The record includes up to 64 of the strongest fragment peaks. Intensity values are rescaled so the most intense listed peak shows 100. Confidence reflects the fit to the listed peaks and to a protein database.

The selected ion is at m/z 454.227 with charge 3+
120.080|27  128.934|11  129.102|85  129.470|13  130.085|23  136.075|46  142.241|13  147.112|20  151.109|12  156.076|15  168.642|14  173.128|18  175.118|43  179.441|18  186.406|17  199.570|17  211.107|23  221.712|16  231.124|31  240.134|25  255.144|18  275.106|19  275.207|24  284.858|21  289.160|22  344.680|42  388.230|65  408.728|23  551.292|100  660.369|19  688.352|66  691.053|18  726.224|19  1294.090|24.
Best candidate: (ac)-MELEKHYVNR - very high, 99%
Modified residues: acetylation on the N-terminus
Matched intensity: 44%
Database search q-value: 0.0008
Annotated peaks:
imm. Y: 136.075
y1+: 175.118
a2+: 275.106
y2+: 289.160
y5++: 344.680
y3+: 388.230
y6++: 408.728
y4+: 551.292
y5+: 688.352

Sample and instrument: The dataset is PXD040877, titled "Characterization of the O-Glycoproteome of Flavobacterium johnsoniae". The biological material was derived from Flavobacterium johnsoniae UW101. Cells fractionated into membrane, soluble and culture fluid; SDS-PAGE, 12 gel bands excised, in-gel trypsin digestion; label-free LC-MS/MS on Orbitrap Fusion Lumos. Conditions of this sample: strain: UW101; extract: SDS-PAGE gel bands, trypsin digest. The peptides come from proteins digested with trypsin. The instrument used was Orbitrap Fusion Lumos.